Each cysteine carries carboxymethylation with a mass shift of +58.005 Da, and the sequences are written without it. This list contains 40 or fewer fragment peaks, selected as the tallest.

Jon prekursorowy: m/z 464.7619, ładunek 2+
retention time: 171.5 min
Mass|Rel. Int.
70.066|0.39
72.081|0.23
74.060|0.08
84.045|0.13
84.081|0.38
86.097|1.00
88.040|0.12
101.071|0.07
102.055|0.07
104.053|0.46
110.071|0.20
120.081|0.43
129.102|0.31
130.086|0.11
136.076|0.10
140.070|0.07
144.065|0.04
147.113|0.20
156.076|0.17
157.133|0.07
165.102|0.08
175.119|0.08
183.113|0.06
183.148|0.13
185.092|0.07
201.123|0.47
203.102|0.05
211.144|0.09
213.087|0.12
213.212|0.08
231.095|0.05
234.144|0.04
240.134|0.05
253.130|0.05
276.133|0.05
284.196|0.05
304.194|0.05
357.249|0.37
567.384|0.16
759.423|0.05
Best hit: ETMPLPLK (high)
Mods: none; Calculated monoisotopic mass: 927.5099 Da; Share of listed intensity explained: 61%; Cleavages seen: 4 of 7; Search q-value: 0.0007; Order taken from the database: E1-T2, P4-L5, P6-L7
Assigned peaks: immonium P = 70.066; immonium T = 74.060; immonium E-H2O = 84.045; immonium K-NH3 = 84.081; immonium L/I = 86.097; a1 = 102.055; immonium M = 104.053; y1-H2O = 129.102; y1-NH3 = 130.086; y1 = 147.113; int. PL-CO = 183.148; a2 = 203.102; int. PL = 211.144; b2-H2O = 213.087; b2 = 231.095; y5++ = 284.196; y3 = 357.249; y5 = 567.384

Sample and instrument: The study's record names Callithrix jacchus and Mus musculus. The sample: health: normal; time: adult; extract: postsynaptic density fraction. Protein digestion was performed with trypsin. For these measurements the instrument was Q Exactive HF-X and fragmentation was done by HCD.